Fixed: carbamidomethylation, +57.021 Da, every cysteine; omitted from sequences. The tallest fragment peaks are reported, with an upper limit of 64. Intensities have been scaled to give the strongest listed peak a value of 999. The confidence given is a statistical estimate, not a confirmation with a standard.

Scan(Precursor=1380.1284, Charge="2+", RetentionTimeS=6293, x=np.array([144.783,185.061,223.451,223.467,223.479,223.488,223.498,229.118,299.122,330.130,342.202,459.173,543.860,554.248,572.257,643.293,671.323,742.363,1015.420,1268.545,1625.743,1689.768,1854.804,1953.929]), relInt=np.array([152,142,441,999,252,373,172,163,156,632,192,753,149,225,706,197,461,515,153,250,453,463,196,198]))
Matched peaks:
m/z 1015.420: y7
m/z 1689.768: y13
m/z 330.130: b3
m/z 459.173: b4
m/z 572.257: b5
m/z 671.323: b6
m/z 742.363: b7
m/z 1268.545: y10-CH4SO
m/z 554.248: b5-H2O
m/z 229.118: internal-VE
m/z 342.202: internal-VEL
Proposed peptide: DDVELVAVNDPFITTDYM(ox)TYM(ox)FK
Chance of being right: 0.90
Theoretical neutral mass: 2758.2394 Da
Precursor mass error: +1.0 ppm
Explained intensity: 54%
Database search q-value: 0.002
Stretches of unproven order: D1-V3, V8-D10, P11-D16, Y17-K23

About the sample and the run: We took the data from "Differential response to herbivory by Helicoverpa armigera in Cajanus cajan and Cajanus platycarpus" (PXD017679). Sample source (organism): Cajanus cajan. Experimental condition: material: leaf. The digestion used trypsin. MS used: Q Exactive HF.